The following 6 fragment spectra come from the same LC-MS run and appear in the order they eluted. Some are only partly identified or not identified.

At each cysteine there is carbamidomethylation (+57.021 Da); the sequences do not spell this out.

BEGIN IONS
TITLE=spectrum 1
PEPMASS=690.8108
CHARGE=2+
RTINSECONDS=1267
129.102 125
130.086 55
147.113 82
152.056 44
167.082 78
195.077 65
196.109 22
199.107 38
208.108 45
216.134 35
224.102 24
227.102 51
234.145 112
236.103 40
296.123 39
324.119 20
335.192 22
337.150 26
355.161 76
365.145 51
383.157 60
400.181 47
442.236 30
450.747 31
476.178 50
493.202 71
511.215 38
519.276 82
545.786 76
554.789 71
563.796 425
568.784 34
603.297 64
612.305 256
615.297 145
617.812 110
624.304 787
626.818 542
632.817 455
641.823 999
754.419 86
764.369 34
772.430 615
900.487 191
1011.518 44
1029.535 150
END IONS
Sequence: SS[Phospho]PEQPRPSTSK (fair); else S[Phospho]SPEQPRPSTSK (speculative)
These differ only in where the modification sits.
What each peak is, taking the likeliest candidate:
641.82 → precursor-H3PO4^2
772.43 → y7
563.80 → y10^2
900.49 → y8
1029.54 → y9
129.10 → y1-H2O
234.15 → y2
754.42 → y7-H2O
519.28 → y5
147.11 → y1
355.16 → int(PEQ)
554.79 → y10-H2O^2
383.16 → b4-H3PO4
130.09 → y1-NH3
227.10 → int(PE)
1011.52 → y9-H2O
199.11 → int(PE-CO)
511.22 → b5-H3PO4
216.13 → y2-H2O
764.37 → b7-H3PO4
450.75 → y8^2
442.24 → y8-NH3^2
337.15 → int(PEQ-H2O)
335.19 → y3

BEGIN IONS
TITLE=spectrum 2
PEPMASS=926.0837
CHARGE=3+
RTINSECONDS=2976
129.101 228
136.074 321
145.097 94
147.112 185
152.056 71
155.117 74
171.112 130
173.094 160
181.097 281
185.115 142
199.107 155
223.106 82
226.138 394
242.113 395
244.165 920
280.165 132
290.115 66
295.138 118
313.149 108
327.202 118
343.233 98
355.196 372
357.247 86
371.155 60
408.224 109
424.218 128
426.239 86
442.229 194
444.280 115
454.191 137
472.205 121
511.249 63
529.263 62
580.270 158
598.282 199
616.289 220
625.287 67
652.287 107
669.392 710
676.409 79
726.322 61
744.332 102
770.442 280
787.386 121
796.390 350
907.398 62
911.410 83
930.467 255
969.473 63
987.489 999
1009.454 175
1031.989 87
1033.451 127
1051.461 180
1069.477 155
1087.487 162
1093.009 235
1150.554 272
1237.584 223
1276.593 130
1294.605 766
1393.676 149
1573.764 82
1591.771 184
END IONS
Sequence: TASISSS[Phospho]PSEGTPTVGSYGCTPQSLPK (tentative); else TAS[Phospho]ISSSPSEGTPTVGSYGCTPQSLPK (speculative); else TASISS[Phospho]SPSEGTPTVGSYGCTPQSLPK (speculative); else TASIS[Phospho]SSPSEGTPTVGSYGCTPQSLPK (speculative)
These differ only in where the modification sits.
What each peak is, taking the likeliest candidate:
987.49 → y9
244.17 → y2
1294.61 → y12
669.39 → y6
242.11 → b3-H2O
355.20 → b4-H2O
796.39 → y15^2
136.07 → immonium Y
181.10 → int(TP-H2O)
770.44 → y7
1150.55 → y10
930.47 → y8
129.10 → y1-H2O
1237.58 → y11
616.29 → b7-H3PO4
442.23 → b5-H2O
147.11 → y1
1591.77 → y15
1087.49 → b12-H3PO4
173.09 → b2
199.11 → int(TP)
1393.68 → y13
1276.59 → y12-H2O
171.11 → int(TP-CO)
787.39 → y15-H2O^2
472.21 → int(PSEGT)
295.14 → int(PQS-H2O)
444.28 → y4
313.15 → int(PQS)
145.10 → a2
1031.99 → y20^2
357.25 → y3
1573.76 → y15-H2O
969.47 → y9-H2O
529.26 → b6-H2O
371.16 → int(PSEG)

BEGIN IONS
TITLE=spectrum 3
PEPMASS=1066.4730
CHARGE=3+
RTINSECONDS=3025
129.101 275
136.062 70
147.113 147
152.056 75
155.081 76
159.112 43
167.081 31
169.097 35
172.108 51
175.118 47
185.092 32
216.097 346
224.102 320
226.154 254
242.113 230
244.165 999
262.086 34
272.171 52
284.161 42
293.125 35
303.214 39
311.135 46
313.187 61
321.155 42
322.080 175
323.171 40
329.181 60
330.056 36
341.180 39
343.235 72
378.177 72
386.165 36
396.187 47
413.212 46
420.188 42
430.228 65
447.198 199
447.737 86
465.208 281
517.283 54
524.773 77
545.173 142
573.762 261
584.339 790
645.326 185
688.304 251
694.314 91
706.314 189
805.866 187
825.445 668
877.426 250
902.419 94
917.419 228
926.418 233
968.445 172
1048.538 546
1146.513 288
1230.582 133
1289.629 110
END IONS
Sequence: TNLTSQSSTTNLPGSPGS[Phospho]PGSPGS[Phospho]PGSPGSVPK (fair); else TNLTSQSSTTNLPGS[Phospho]PGSPGSPGS[Phospho]PGSPGSVPK (speculative); else TNLTS[Phospho]QSSTTNLPGSPGSPGSPGS[Phospho]PGSPGSVPK (speculative)
These differ only in where the modification sits.
What each peak is, taking the likeliest candidate:
244.17 → y2
584.34 → y6
825.45 → y9
1048.54 → y12-H3PO4
216.10 → b2
224.10 → int(PGS-H2O)
1146.51 → y12
129.10 → y1-H2O
573.76 → y12^2
226.15 → y2-H2O
926.42 → y21-H3PO4^2
242.11 → int(PGS)
805.87 → y18-H3PO4^2
322.08 → int(PGS[Phospho])
147.11 → y1
1230.58 → b12-H2O
902.42 → b9-H2O
694.31 → y15^2
447.74 → y10-H3PO4^2
524.77 → y12-H3PO4^2
155.08 → int(PG)
343.24 → y3
430.23 → b4
329.18 → b3
396.19 → int(PGSPG)
284.16 → y6-NH3^2
341.18 → int(PGSV)
185.09 → int(SP)
167.08 → int(SP-H2O)

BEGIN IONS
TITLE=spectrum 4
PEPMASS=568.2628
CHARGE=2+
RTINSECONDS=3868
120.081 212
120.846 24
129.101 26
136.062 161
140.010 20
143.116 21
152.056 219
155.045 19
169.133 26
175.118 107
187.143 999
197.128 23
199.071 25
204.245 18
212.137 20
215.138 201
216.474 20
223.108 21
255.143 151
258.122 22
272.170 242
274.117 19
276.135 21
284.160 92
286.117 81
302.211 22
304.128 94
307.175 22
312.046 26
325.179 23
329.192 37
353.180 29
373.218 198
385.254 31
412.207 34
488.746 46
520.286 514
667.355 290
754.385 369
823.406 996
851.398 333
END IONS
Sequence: TLS[Phospho]SFFTPR (firm)
What each peak is:
187.14 → a2
823.41 → y7-H3PO4
520.29 → y4
754.39 → y6
667.36 → y5
272.17 → y2
120.08 → immonium F
215.14 → b2
373.22 → y3
255.14 → y2-NH3
175.12 → y1
284.16 → b3-H3PO4
412.21 → y7-H3PO4^2
325.18 → y5-H2O^2
197.13 → b2-H2O

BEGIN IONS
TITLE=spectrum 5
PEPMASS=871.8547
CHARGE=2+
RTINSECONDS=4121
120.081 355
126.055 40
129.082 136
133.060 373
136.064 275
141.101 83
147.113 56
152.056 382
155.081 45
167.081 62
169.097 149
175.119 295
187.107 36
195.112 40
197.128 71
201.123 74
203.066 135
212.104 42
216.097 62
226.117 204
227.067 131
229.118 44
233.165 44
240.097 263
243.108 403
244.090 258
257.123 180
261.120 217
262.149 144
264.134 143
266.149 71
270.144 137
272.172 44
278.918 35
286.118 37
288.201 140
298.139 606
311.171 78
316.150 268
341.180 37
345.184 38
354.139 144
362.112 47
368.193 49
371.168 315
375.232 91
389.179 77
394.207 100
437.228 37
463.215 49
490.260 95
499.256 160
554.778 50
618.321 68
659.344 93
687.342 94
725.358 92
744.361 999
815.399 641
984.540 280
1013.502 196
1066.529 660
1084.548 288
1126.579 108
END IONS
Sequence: DSLFS[Phospho]SLAGS[Phospho]QDLSR (fair); else DSLFSS[Phospho]LAGS[Phospho]QDLSR (speculative)
These differ only in where the modification sits.
What each peak is, taking the likeliest candidate:
744.36 → y7-H3PO4
815.40 → y8-H3PO4
298.14 → b3-H2O
120.08 → immonium F
175.12 → y1
316.15 → b3
262.15 → y2
203.07 → b2
490.26 → y4
687.34 → y6-H3PO4
375.23 → y3
618.32 → y5
463.22 → b4

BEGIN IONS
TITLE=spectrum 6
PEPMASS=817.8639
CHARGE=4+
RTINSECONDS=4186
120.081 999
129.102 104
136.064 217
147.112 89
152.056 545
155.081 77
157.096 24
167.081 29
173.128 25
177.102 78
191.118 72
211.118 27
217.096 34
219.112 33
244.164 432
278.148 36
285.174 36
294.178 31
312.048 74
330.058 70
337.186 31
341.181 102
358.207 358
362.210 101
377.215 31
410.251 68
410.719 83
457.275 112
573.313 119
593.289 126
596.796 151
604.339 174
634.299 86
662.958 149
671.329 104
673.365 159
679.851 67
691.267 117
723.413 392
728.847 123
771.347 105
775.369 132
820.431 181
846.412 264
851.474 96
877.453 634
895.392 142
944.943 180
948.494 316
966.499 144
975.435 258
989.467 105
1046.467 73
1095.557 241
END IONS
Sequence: ARLS[Phospho]YSDKNLIDSMDQSAFAGFS[Phospho]FVNPK (good); else ARLSYS[Phospho]DKNLIDSMDQSAFAGFS[Phospho]FVNPK (speculative)
These differ only in where the modification sits.
What each peak is, taking the likeliest candidate:
120.08 → immonium F
877.45 → y8-H3PO4
244.16 → y2
358.21 → y3
948.49 → y9-H3PO4
846.41 → b15-H3PO4^2
975.44 → y8
1095.56 → y10-H3PO4
820.43 → y7-H3PO4
604.34 → y5
673.37 → y6-H3PO4
895.39 → b15^2
775.37 → b7-H3PO4
728.85 → b12^2
573.31 → b5-H3PO4
457.28 → y4
989.47 → b18-H3PO4^2
771.35 → y6
129.10 → y1-H2O
671.33 → b11^2
341.18 → y3-NH3
147.11 → y1
410.72 → y7-H3PO4^2
1046.47 → y9
191.12 → int(AF-CO)
410.25 → b4-H3PO4
679.85 → b12-H3PO4^2
219.11 → int(AF)
337.19 → y6-H3PO4^2
211.12 → b2-NH3

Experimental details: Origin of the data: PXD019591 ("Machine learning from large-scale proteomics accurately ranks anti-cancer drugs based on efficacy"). The specimen is from Homo sapiens. Proteomic and phosphoproteomic profiling of a panel of AML, esophageal and hepatocellular carcinoma cell lines, each grown in three independent cultures, to train a machine learning model that ranks anti-cancer drugs by efficacy. Runs are basal profiles without drug treatment. Urea lysis, trypsin digestion, Oasis HLB desalting, TiO2 phosphopeptide enrichment; LC-MS/MS on Dionex UltiMate 3000 with Q Exactive Plus, 60 min gradient, data-dependent HCD acquisition. Sample details: material: cancer cell line. Proteins were proteolysed with trypsin. Run on Q Exactive Plus.